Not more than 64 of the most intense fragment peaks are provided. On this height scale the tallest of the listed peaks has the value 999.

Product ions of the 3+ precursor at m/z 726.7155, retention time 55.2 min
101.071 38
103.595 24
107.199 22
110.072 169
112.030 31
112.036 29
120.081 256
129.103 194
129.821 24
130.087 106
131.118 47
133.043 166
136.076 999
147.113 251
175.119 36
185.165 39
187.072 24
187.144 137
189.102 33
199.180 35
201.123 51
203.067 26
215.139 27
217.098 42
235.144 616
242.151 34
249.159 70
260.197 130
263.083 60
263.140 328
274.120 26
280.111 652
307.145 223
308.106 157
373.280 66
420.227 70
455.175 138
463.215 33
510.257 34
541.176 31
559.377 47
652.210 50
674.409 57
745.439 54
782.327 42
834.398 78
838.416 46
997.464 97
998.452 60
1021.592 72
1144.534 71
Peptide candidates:
  VYIQC(+57.02)GGHEILYADSVLLK	90%
Mods: carbamidomethylation on C5
Chemical formula: C99H156N24O29S
Backbone bonds with an ion: 8 of 18
Precursor neutral mass: 2177.125 Da
Order not shown by the fragments: V1-Y2, I3-I10, L11-Y12, S15-V16
What each peak is: 147.113 [y1], 260.197 [y2], 373.280 [y3], 187.144 [y3^2], 559.377 [y5], 674.409 [y6], 745.439 [y7], 1021.592 [y9], 263.140 [b2], 129.103 [y1-18], 130.087 [y1-17], 235.144 [a2], 187.072 [internal-AD], 203.067 [internal-DS], 242.151 [internal-IQ], 463.215 [internal-LYAD], 101.071 [immonium Q], 110.072 [immonium H], 133.043 [immonium C(cam)], 136.076 [immonium Y]

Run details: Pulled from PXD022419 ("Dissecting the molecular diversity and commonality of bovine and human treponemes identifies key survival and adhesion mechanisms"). Sample conditions: organism: Treponema pedis; material: cell pellet. Digestion enzyme: trypsin. The experiment used Q Exactive as its mass spectrometer.